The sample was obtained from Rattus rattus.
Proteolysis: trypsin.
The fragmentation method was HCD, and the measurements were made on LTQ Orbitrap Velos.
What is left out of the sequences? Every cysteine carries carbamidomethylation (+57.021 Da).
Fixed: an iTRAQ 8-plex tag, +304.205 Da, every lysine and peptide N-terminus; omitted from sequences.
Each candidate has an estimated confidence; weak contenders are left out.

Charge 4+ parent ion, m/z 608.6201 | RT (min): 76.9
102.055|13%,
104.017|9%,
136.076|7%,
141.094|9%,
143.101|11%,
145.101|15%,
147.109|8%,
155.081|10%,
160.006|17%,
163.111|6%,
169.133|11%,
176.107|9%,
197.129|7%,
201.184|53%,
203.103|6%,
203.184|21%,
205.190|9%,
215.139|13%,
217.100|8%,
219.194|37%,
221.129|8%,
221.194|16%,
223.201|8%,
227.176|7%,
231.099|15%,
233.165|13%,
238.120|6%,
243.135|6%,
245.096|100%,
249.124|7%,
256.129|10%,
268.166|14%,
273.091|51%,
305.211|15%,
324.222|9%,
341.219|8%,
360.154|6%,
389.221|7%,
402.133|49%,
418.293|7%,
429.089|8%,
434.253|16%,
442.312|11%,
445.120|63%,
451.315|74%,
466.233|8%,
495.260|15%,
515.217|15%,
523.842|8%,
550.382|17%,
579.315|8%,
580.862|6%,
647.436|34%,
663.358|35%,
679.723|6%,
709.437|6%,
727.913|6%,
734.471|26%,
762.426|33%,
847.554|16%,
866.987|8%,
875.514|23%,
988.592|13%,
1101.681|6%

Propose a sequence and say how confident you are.
  ETQVILLDTPGIISPVK, 99%

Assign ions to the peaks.
451.315 is y1; 663.358 is b3; 647.436 is y3; 762.426 is b4; 734.471 is y4; 875.514 is b5; 550.382 is y2; 847.554 is y5; 434.253 is b1; 305.211 is whole tag; 268.166 is PGI internal; 988.592 is b6; 102.055 is immonium E; 256.129 is TPG internal; 324.222 is y3++; 341.219 is QVI internal; 1101.681 is b7; 238.120 is TPG-H2O internal

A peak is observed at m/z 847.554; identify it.
What appears at m/z 847.554 is y5, namely the last 5 residues (ISPVK), charge 1+.